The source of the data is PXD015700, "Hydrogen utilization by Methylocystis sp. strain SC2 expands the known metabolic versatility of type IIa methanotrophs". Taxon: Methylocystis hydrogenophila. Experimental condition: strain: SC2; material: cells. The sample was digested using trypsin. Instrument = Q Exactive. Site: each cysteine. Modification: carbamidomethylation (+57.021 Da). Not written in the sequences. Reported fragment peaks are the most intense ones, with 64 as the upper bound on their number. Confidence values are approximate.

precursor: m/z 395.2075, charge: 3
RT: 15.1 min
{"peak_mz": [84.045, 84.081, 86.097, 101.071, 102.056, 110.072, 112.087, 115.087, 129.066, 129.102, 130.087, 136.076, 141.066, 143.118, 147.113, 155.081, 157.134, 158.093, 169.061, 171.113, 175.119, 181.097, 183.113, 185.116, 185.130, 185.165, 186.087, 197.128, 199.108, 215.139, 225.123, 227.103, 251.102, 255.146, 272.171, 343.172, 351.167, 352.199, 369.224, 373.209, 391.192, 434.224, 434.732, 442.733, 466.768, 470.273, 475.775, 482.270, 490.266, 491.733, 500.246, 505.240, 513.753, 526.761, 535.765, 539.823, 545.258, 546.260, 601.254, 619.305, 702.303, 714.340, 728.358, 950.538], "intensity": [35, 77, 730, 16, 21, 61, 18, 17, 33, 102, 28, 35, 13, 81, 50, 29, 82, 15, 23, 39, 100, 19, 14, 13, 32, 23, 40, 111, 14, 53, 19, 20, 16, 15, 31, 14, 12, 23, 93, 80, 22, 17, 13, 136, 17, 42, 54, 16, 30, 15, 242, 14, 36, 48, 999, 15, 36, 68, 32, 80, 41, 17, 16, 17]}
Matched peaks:
- 84.045: imm. E-H2O
- 86.097: imm. L/I
- 102.056: imm. E
- 112.087: imm. R-NH3
- 157.134: a2+
- 158.093: y1-NH3+
- 171.113: internal-TP-CO
- 175.119: y1+
- 181.097: internal-TP-H2O
- 185.116: y3++
- 185.130: b2+
- 199.108: internal-TP
- 255.146: y2-NH3+
- 272.171: y2+
- 343.172: internal-ADR
- 352.199: y3-NH3+
- 369.224: y3+
- 434.224: y7-NH3++
- 442.733: y7++
- 470.273: y4+
- 491.733: y8-NH3++
- 500.246: y8++
- 526.761: y9-H2O++
- 535.765: y9++
- 714.340: b6+
- 728.358: y6+
Top candidate: IADREETPPR (0.99)
Formula: C49H82N16O18 | Mass error: +1.2 ppm | Explained intensity: 66% | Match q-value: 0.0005 | Protein: Cation-transporting P-type ATPase (EHO51_12475, A0A3G8M9E1) | Protein positions: 992-1001 | Measured neutral mass: 1182.601 Da | Stretches of unproven order: none